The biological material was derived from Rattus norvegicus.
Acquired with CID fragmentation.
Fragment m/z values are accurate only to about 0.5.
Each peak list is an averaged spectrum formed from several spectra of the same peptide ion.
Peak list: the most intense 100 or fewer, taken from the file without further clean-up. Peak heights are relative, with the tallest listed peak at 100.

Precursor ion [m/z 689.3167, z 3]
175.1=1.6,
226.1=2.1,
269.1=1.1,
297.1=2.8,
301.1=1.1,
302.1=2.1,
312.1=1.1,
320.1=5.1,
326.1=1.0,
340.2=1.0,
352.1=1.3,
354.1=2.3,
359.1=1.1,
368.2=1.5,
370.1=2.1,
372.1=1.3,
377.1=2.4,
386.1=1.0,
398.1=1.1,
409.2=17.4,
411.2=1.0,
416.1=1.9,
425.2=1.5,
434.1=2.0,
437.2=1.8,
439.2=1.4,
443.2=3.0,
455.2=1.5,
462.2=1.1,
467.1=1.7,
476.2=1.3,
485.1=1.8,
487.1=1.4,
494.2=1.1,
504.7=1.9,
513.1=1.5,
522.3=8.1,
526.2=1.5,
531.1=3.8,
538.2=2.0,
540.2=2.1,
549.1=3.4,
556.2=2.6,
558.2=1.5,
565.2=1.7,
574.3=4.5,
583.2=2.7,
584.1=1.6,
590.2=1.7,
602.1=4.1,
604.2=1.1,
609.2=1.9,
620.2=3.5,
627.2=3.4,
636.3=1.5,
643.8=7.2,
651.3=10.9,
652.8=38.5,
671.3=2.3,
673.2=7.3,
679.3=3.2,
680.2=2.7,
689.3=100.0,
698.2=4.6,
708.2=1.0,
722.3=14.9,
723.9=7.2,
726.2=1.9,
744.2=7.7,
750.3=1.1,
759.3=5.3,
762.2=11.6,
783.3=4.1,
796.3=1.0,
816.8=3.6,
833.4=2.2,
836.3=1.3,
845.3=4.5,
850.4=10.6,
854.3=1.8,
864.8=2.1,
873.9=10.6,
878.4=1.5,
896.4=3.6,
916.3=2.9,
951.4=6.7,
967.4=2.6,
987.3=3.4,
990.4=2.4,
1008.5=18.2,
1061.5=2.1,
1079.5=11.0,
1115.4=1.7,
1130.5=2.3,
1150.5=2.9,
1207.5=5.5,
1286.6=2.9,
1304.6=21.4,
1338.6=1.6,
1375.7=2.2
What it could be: {"DGM(ox)GGDAAAPGAAGTQAELPHR": 0.99}
PTMs: oxidation on M3 | Theoretical neutral mass: 2064.9283 Da | Matched intensity: 60% | Bond coverage: 19 of 21 | Protein: Protein ERGIC-53 (Lman1, Q62902) | Protein positions: 31-52 | Taxon: Rattus norvegicus | Order taken from the database: D1-M3
Assigned peaks: 175.1 (y1) | 312.1 (y2) | 409.2 (y3) | 522.3 (y4) | 651.3 (y5) | 326.1 (y5++) | 722.3 (y6) | 850.4 (y7) | 951.4 (y8) | 1008.5 (y9) | 504.7 (y9++) | 1079.5 (y10) | 540.2 (y10++) | 1150.5 (y11) | 1207.5 (y12) | 604.2 (y12++) | 1304.6 (y13) | 652.8 (y13++) | 1375.7 (y14) | 723.9 (y15++) | 759.3 (y16++) | 816.8 (y17++) | 845.3 (y18++) | 873.9 (y19++) | 320.1 (b3) | 377.1 (b4) | 434.1 (b5) | 549.1 (b6) | 620.2 (b7) | 762.2 (b9) | 916.3 (b11) | 987.3 (b12) | 494.2 (b12++) | 1115.4 (b14) | 708.2 (b17++) | 833.4 (y7-NH3) | 990.4 (y9-H2O) | 1061.5 (y10-H2O) | 1286.6 (y13-H2O) | 643.8 (y13-H2O++) | 679.3 (y14-H2O++) | 302.1 (b3-H2O) | 359.1 (b4-H2O) | 416.1 (b5-H2O) | 531.1 (b6-H2O) | 602.1 (b7-H2O) | 673.2 (b8-H2O) | 744.2 (b9-H2O)